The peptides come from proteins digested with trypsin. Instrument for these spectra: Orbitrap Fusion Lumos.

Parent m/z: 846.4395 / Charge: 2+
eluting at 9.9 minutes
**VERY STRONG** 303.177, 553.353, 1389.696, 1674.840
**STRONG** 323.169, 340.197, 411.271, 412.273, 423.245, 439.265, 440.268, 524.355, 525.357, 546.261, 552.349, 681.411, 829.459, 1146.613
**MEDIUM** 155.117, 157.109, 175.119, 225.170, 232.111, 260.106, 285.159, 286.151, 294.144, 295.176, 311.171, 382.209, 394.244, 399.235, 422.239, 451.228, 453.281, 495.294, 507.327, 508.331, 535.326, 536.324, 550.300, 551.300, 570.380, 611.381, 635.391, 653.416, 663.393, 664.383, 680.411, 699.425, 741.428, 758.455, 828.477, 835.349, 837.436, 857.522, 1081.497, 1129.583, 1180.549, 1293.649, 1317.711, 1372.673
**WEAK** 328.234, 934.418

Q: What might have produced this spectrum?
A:
- RLEIVFVSSDQDQR, confident

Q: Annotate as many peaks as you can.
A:
175.12,y1
303.18,y2
546.26,y4
835.35,y7
934.42,y8
1081.50,y9
1180.55,y10
1293.65,y11
399.24,b3
611.38,b5
758.46,b6
857.52,b7
1146.61,b10
1389.70,b12
157.11,y1-H2O
286.15,y2-NH3
382.21,b3-NH3
495.29,b4-NH3
741.43,b6-NH3
1129.58,b10-NH3
1372.67,b12-NH3
837.44,precursor-H2O²⁺